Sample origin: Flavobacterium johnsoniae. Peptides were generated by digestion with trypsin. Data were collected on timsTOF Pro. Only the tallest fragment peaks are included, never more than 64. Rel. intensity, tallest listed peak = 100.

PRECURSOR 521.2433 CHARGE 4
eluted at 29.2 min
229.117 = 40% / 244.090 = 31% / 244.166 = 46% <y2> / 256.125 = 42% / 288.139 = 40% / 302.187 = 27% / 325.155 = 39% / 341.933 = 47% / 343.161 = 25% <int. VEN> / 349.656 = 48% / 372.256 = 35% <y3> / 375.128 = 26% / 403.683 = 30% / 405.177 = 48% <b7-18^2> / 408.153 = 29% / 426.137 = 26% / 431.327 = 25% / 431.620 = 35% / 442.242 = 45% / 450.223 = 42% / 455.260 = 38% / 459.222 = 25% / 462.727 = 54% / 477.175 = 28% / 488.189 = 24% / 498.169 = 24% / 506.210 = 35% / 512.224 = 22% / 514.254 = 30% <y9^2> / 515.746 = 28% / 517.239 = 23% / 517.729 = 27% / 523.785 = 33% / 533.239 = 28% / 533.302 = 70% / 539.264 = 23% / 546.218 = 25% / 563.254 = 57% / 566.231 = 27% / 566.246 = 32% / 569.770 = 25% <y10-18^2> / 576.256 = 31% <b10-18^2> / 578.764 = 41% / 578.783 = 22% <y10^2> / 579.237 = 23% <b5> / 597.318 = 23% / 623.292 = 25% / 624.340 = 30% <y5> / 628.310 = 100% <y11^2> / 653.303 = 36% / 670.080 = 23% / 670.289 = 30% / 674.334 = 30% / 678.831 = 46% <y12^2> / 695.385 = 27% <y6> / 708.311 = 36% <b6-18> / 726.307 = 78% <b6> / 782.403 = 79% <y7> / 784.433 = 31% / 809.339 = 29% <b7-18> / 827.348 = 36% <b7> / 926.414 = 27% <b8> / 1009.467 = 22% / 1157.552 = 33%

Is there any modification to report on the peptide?
Yes. Mods: deamidation on N5.

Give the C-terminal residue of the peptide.
Lysine, written K.

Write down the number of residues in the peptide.
The peptide has 18 residues.

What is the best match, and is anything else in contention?
1. GKDYN(deam)FTVENMSAHDKPK: 0.90

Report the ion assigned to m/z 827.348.
Assignment for m/z 827.348: b7, i.e. the first 7 residues (GKDYNFT), charge 1+.

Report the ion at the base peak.
The peak at m/z 628.310 is y11^2: the last 11 residues (VENMSAHDKPK), charge 2+.

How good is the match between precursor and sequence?
Calculated m/z 521.2454 implies an error of -4.0 ppm.

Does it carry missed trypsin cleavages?
Number missed: 1, directly after K2.